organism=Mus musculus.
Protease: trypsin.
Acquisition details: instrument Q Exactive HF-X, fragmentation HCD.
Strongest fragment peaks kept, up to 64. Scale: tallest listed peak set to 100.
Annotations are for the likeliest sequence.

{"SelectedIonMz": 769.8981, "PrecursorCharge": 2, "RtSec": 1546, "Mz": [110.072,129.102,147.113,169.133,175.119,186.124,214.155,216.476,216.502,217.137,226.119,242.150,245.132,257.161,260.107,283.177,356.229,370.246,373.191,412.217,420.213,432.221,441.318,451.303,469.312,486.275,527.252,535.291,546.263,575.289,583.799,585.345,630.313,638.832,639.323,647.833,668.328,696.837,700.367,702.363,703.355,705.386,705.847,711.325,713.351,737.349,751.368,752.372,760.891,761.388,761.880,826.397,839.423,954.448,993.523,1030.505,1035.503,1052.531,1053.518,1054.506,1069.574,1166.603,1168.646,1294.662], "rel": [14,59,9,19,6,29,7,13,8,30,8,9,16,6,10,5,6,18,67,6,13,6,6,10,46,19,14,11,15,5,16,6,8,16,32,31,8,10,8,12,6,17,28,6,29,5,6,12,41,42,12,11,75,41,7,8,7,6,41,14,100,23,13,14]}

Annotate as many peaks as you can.
147.11 → y1
432.22 → y6
546.26 → y8
702.36 → y9
839.42 → y10
420.21 → y10 2+
954.45 → y11
1053.52 → y12
1166.60 → y13
583.80 → y13 2+
1294.66 → y14
647.83 → y14 2+
713.35 → y15 2+
245.13 → b2
373.19 → b3
486.28 → b4
585.35 → b5
700.37 → b6
993.52 → b8
668.33 → b14 2+
696.84 → b15 2+
129.10 → y1-H2O
186.12 → y2-H2O
1035.50 → y12-H2O
575.29 → y13-NH3 2+
638.83 → y14-H2O 2+
639.32 → y14-NH3 2+
217.14 → a2
760.89 → precursor-H2O 2+
761.39 → precursor-NH3 2+
214.16 → internal QL-CO
242.15 → internal QL
260.11 → internal MQ
110.07 → imm H

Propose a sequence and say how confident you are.
LMQLVDHRGGGGGGGK, 0.99

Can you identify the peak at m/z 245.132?
It is b2 at m/z 245.132: the first 2 residues (LM), charge 1+.

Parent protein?
RNA helicase (Ddx17, Q3U741), residues 469 to 484.